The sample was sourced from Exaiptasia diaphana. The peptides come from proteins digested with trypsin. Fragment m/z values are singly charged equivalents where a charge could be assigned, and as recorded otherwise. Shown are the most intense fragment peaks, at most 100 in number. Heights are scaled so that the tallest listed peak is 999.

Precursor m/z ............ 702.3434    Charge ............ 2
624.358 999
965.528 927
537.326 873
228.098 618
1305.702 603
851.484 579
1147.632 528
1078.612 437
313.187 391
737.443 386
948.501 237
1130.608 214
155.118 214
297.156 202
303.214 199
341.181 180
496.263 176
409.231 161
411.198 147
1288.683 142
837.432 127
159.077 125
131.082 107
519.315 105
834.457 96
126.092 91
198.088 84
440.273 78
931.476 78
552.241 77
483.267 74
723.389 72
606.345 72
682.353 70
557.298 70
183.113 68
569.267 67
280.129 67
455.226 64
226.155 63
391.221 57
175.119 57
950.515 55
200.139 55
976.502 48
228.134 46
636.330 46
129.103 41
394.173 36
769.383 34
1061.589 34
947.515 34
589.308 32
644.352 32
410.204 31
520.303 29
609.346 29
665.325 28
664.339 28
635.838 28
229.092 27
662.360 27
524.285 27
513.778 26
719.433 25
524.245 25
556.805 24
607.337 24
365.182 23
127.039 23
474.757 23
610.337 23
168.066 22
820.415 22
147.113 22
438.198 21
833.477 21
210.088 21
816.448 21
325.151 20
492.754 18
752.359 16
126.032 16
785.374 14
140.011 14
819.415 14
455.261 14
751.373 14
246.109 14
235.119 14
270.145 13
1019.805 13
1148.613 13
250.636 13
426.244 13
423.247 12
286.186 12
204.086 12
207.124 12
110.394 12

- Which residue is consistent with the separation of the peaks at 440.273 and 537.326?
  Spacing 97.053 -> proline (P), residue mass 97.053.

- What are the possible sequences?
  SAS(+79.97)LNNLSPHRK
How sure: high

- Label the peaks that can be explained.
  624.358 [y5], 965.528 [y8], 537.326 [y4], 228.098 [b3-H3PO4], 851.484 [y7], 1147.632 [y10-H3PO4], 1078.612 [y9], 737.443 [y6], 948.501 [y8-NH3], 303.214 [y2], 341.181 [b4-H3PO4], 159.077 [b2], 131.082 [a2], 519.315 [y4-H2O], 834.457 [y7-NH3], 440.273 [y3], 483.267 [y8^2+], 606.345 [y5-H2O], 682.353 [b7-H3PO4], 569.267 [b6-H3PO4], 455.226 [b5-H3PO4], 391.221 [int. PHR], 200.139 [int. LN-CO], 228.134 [int. LN], 129.103 [y1-H2O], 769.383 [b8-H3PO4], 1061.589 [y9-NH3], 947.515 [y8-H2O], 520.303 [y4-NH3], 229.092 [int. NN], 719.433 [y6-H2O], 607.337 [y5-NH3], 474.757 [y8-NH3^2+], 147.113 [y1], 833.477 [y7-H2O], 455.261 [int. LNNL], 235.119 [int. PH], 426.244 [y7^2+], 423.247 [y3-NH3], 286.186 [y2-NH3], 207.124 [int. PH-CO]

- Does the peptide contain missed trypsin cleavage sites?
  Missed cleavage count: 1; located after R11.

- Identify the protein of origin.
  Cyclin-like domain-containing protein (A0A913WRV7), residues 317 to 328.

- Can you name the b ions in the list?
  b2.